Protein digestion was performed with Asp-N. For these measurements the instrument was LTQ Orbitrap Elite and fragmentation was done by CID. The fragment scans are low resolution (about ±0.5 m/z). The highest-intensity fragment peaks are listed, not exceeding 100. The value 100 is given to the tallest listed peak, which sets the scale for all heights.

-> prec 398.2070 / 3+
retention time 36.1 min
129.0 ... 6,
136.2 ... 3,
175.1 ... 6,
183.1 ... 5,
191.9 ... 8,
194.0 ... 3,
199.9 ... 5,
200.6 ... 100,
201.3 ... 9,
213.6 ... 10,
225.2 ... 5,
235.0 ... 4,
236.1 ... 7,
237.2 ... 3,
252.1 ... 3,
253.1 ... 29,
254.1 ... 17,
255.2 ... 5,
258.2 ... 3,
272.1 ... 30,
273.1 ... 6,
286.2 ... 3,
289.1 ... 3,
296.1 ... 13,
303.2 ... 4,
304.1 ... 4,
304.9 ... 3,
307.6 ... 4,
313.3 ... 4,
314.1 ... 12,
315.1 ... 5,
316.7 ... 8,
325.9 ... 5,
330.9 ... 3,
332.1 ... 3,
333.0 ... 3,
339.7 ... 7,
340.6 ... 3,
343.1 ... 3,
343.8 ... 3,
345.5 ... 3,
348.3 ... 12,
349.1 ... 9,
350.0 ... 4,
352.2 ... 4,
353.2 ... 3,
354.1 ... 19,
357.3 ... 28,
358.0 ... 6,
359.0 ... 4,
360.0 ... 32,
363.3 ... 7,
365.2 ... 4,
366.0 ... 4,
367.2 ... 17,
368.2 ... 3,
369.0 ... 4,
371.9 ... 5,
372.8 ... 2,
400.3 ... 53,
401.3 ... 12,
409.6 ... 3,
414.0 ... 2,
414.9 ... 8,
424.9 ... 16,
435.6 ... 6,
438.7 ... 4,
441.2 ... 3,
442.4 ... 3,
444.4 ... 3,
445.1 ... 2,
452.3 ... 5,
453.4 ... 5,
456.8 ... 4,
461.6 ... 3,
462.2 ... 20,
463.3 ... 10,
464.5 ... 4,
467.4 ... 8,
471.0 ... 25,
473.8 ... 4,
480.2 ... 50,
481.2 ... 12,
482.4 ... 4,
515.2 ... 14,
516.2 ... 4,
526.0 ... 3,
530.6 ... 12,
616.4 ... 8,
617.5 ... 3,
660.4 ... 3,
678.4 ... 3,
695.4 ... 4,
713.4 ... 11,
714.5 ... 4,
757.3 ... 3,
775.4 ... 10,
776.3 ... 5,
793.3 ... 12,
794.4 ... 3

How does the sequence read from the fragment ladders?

Precursor m/z 398.2070 at 3+ works out to 1191.599 Da neutral mass.

y ladder, starting at 19.018 for water plus a proton, read from the C-terminus:
y2 303.2: +284.2 = a mass that would fit F + H, or H + M(+15.99), or K/Q + R
y3 400.3: +97.1 = P
y4 515.2: +114.9 = D
y5 616.4: +101.2 = T
y6 713.4: +97.0 = P
MH+ minus the last y ion: 479.2 = an unassigned stretch

b ladder as read from the N-terminus, with a proton (1.007) as the base:
b2 253.1: +252.1 = a mass that would fit D + H
b3 367.2: +114.1 = N
b4 480.2: +113.0 = L/I
b6 678.4: +198.2 = a mass that would fit P + T, or V + V
b7 793.3: +114.9 = D
What is left from the last b ion to MH+ less water: 381.3 = an unassigned stretch

Partial sequence: <gap 252.1>NLPTDP<gap 284.2>. Each L may be isoleucine.

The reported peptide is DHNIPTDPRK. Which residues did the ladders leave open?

252.1 = DH (calculated 252.086)
284.2 = RK (calculated 284.196)
The whole peptide comes to 1191.600 Da, against 1191.599 measured.

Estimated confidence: confident
Annotated peaks:
- y2, 303.2
- y3, 400.3
- y3++, 200.6
- y4, 515.2
- y5, 616.4
- y6, 713.4
- y6++, 357.3
- y8++, 471.0
- y9+++, 360.0
- b2, 253.1
- b3, 367.2
- b4, 480.2
- b6, 678.4
- b7, 793.3
- y6-H2O++, 348.3
- b7-H2O, 775.4
- b3 13C, 368.2
- y3 13C, 401.3
- b4 13C, 481.2
- y4 13C, 516.2
- y5 13C, 617.5
- y6 13C, 714.5
- b7-H2O 13C, 776.3
- b7 13C, 794.4